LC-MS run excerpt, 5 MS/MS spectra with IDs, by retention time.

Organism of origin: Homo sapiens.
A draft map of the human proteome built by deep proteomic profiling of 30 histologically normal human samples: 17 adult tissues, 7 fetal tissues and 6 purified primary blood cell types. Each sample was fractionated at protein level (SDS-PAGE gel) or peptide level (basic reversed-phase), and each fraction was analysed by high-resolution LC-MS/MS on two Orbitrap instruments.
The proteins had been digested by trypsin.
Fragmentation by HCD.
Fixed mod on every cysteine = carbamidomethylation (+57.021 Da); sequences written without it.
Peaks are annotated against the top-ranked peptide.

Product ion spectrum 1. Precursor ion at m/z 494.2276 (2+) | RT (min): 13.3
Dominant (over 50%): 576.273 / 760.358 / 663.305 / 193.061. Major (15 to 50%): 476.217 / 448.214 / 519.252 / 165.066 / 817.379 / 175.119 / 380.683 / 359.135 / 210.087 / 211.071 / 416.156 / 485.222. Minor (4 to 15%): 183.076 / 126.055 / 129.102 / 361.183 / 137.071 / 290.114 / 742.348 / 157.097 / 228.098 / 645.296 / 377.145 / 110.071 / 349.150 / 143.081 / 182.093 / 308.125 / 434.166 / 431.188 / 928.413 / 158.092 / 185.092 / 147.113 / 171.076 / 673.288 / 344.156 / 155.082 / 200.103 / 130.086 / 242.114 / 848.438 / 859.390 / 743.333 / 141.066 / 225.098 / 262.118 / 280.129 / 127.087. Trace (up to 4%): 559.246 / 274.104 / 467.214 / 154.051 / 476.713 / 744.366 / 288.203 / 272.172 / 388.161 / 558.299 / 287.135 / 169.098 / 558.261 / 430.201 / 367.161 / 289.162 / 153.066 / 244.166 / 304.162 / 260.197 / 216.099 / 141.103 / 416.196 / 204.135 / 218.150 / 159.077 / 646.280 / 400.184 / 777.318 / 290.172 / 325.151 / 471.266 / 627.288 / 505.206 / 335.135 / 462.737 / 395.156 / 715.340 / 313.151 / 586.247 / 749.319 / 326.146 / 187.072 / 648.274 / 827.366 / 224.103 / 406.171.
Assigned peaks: {"175.119": "y1", "304.162": "y2", "361.183": "y3", "448.214": "y4", "519.252": "y5", "576.273": "y6", "663.305": "y7", "760.358": "y8", "380.683": "y8(2+)", "817.379": "y9", "171.076": "b1", "228.098": "b2", "325.151": "b3", "158.092": "y1-17", "287.135": "y2-17", "344.156": "y3-17", "430.201": "y4-18", "431.188": "y4-17", "558.261": "y6-18", "559.246": "y6-17", "280.129": "y6-17(2+)", "645.296": "y7-18", "646.280": "y7-17", "742.348": "y8-18", "743.333": "y8-17", "400.184": "y9-18(2+)", "210.087": "b2-18", "211.071": "b2-17", "308.125": "b3-17", "395.156": "b4-17", "143.081": "a1", "200.103": "a2", "485.222": "precursor-18(2+)", "127.087": "int(GP-28)", "141.066": "int(AS-18)", "155.082": "int(GP)", "157.097": "int(PS-28)", "159.077": "int(AS)", "185.092": "int(PS)", "187.072": "int(GE)", "216.099": "int(SGA)", "224.103": "int(GPS-18)", "242.114": "int(GPS)", "274.104": "int(SGE)", "313.151": "int(PSGA)"}
Proposed sequence: (+42.01)-QGPSGASGER
Estimated probability: 0.99
Lower-ranked matches: n/a

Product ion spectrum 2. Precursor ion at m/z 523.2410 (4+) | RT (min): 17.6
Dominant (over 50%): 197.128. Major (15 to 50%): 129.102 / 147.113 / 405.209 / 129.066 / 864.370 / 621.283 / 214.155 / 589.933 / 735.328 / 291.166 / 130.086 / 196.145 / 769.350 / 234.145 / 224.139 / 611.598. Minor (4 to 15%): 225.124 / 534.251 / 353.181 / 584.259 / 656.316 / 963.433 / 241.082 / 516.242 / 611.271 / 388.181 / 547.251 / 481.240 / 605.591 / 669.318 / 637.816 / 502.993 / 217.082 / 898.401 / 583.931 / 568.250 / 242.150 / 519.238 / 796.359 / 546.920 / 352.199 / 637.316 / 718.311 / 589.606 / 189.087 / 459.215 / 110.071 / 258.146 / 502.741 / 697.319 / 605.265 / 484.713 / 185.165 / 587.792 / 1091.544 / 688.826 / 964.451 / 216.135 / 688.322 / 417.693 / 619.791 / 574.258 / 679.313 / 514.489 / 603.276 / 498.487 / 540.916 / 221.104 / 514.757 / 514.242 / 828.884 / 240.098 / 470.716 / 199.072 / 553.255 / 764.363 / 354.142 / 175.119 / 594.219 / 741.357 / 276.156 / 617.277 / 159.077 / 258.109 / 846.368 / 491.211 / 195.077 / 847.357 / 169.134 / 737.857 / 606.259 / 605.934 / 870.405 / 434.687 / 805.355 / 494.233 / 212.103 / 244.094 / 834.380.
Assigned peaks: {"147.113": "y1", "234.145": "y2", "291.166": "y3", "405.209": "y4", "534.251": "y5", "621.283": "y6", "735.328": "y7", "864.370": "y8", "963.433": "y9", "1091.544": "y10", "619.791": "y11(2+)", "688.322": "y12(2+)", "459.215": "y12(3+)", "796.359": "y14(2+)", "574.258": "y15(3+)", "242.150": "b2", "129.102": "y1-18", "130.086": "y1-17", "216.135": "y2-18", "388.181": "y4-17", "516.242": "y5-18", "603.276": "y6-18", "718.311": "y7-17", "846.368": "y8-18", "587.792": "y11-64(2+)", "611.271": "y11-17(2+)", "656.316": "y12-64(2+)", "679.313": "y12-18(2+)", "224.139": "b2-18", "225.124": "b2-17", "352.199": "b3-18", "353.181": "b3-17", "481.240": "b4-18", "697.319": "b6-18", "834.380": "b7-18", "417.693": "b7-18(2+)", "491.211": "b8-18(2+)", "669.318": "b11-18(2+)", "214.155": "a2", "189.087": "int(ES-28)", "199.072": "int(ES-18)", "217.082": "int(ES)", "240.098": "int(QE-18)", "244.094": "int(EN)", "258.109": "int(QE)", "354.142": "int(SEH)", "110.071": "imm(H)", "688.826": "y12(2+) M+1"}
Proposed sequence: QIQESEHM(+15.99)KVENSENGSK
Estimated probability: 0.99
Lower-ranked matches: n/a

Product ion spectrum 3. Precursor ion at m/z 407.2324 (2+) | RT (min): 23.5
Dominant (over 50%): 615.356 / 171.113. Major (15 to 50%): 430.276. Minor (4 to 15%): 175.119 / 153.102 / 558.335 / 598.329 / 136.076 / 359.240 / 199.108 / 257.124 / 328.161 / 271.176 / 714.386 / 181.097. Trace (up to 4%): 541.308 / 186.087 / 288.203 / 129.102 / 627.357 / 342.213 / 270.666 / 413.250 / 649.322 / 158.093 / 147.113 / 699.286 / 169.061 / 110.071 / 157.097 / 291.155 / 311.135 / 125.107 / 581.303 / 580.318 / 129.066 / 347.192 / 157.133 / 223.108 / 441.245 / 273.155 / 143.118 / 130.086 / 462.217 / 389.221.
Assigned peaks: {"175.119": "y1", "288.203": "y2", "359.240": "y3", "430.276": "y4", "558.335": "y5", "615.356": "y6", "199.108": "b2", "158.093": "y1-17", "271.176": "y2-17", "342.213": "y3-17", "413.250": "y4-17", "541.308": "y5-17", "598.329": "y6-17", "181.097": "b2-18", "171.113": "a2", "129.102": "int(VG-28)", "157.097": "int(VG)", "186.087": "int(GQ)", "257.124": "int(GQA)", "328.161": "int(GQAA)"}
Proposed sequence: (+42.01)-GVGQAAIR
Estimated probability: 0.99
Lower-ranked matches: n/a

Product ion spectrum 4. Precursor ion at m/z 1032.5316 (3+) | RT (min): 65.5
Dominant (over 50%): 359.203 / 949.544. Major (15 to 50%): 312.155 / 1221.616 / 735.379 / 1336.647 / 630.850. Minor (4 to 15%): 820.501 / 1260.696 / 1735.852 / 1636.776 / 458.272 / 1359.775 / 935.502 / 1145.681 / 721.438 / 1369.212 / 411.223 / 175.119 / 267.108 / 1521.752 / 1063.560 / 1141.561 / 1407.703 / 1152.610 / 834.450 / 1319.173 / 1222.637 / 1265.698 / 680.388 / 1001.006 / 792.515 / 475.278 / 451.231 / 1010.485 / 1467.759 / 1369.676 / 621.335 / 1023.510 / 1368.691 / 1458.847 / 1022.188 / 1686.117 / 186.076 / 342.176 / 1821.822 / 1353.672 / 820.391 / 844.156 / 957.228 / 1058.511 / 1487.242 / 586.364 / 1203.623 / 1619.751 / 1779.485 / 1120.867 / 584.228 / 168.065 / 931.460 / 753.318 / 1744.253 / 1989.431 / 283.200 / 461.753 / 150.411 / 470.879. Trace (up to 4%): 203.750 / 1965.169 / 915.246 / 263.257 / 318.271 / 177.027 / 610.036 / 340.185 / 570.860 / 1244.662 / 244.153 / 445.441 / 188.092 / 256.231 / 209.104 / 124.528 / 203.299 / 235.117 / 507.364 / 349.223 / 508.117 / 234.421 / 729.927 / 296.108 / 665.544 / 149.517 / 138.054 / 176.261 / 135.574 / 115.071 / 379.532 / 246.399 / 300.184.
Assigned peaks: {"175.119": "y1", "359.203": "y3", "458.272": "y4", "621.335": "y5", "735.379": "y6", "834.450": "y7", "935.502": "y8", "1063.560": "y9", "1221.616": "y11", "1336.647": "y12", "1407.703": "y13", "1521.752": "y14", "1636.776": "y15", "1735.852": "y16", "1369.212": "b26(2+)", "342.176": "y3-17", "1203.623": "y11-18", "1619.751": "y15-17", "1244.662": "b12-17", "312.155": "int(PVD)", "411.223": "int(PVDV)"}
Proposed sequence: (+42.01)-VQGPKGLVEPVDVVDNADGTQTVNYVPSR
Estimated probability: 0.90
Lower-ranked matches: n/a

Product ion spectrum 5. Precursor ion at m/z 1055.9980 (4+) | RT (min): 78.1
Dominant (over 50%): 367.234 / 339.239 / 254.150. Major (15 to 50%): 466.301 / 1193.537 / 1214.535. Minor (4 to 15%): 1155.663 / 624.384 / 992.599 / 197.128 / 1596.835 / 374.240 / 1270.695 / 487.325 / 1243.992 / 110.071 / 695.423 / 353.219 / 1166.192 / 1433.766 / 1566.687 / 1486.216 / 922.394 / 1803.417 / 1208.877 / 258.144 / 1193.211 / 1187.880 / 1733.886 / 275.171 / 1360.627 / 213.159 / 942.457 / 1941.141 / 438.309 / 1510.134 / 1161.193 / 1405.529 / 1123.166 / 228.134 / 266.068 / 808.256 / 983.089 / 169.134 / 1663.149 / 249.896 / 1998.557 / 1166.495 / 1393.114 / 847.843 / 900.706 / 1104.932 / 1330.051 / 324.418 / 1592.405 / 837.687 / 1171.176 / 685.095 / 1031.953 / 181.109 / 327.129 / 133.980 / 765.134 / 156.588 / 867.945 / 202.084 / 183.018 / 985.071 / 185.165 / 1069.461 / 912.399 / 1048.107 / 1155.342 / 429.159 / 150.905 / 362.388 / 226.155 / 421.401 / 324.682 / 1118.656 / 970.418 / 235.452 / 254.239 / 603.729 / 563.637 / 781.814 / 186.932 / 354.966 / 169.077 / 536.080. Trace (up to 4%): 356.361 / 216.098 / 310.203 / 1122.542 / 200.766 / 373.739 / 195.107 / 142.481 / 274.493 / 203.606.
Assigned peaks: {"275.171": "y2", "374.240": "y3", "487.325": "y4", "624.384": "y5", "695.423": "y6", "992.599": "y9", "1155.663": "y10", "1270.695": "y11", "1433.766": "y12", "1596.835": "y13", "1733.886": "y14", "258.144": "y2-17", "110.071": "imm(H)"}
Proposed sequence: (+43.01)-LGGIVLPNDGQCHLENNMYTMSHYYDYPSIAHLVQK
Estimated probability: 0.90
Lower-ranked matches: n/a